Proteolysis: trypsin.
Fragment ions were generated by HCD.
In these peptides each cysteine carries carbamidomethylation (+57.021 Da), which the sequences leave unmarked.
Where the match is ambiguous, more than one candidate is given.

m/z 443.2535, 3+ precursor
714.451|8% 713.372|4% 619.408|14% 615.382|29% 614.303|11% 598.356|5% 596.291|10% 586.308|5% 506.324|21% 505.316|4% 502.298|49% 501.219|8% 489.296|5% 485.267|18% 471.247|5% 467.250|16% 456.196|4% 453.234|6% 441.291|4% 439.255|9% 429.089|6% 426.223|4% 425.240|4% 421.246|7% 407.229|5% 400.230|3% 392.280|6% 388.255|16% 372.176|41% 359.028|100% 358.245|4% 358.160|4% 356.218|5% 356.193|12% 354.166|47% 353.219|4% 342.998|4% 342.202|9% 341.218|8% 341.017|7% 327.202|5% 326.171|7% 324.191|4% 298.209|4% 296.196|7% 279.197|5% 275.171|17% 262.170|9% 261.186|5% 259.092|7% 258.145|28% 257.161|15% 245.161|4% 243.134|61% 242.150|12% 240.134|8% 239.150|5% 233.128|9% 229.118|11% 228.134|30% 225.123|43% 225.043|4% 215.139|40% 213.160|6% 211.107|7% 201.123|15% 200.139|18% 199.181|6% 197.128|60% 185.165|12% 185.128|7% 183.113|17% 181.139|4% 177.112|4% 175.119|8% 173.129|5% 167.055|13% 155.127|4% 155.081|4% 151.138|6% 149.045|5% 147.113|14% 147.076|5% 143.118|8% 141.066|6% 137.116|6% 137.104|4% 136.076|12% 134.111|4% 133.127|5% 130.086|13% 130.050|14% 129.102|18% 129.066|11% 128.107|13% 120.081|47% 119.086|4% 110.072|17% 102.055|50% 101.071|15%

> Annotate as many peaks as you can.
[(147.113, "y1 +K"), (275.171, "y2 +Q"), (388.255, "y3 +L"), (502.298, "y4 +N"), (615.382, "y5 +I"), (714.451, "y6 +V"), (243.134, "b2 +EL"), (372.176, "b3 +E"), (614.303, "b5 +LE"), (713.372, "b6 +V"), (129.102, "y1-18"), (130.086, "y1-17"), (257.161, "y2-18"), (258.145, "y2-17"), (598.356, "y5-17"), (225.123, "b2-18"), (354.166, "b3-18"), (467.250, "b4-18"), (596.291, "b5-18"), (102.055, "a1"), (215.139, "a2"), (586.308, "a5"), (324.191, "internal-LEV-18"), (327.202, "internal-VIN"), (341.218, "internal-INL"), (342.202, "internal-LEV"), (356.193, "internal-NLQ"), (356.218, "internal-LEL"), (471.247, "internal-ELEV"), (101.071, "Imm-Q")]

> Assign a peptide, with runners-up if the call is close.
ELELEVINLQK [0.99]

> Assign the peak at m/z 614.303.
The ion b5 accounts for m/z 614.303: the first 5 residues (ELELE), charge 1+.

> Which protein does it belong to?
Chromosome-associated kinesin KIF4A (KIF4A, O95239), residues 563 to 573.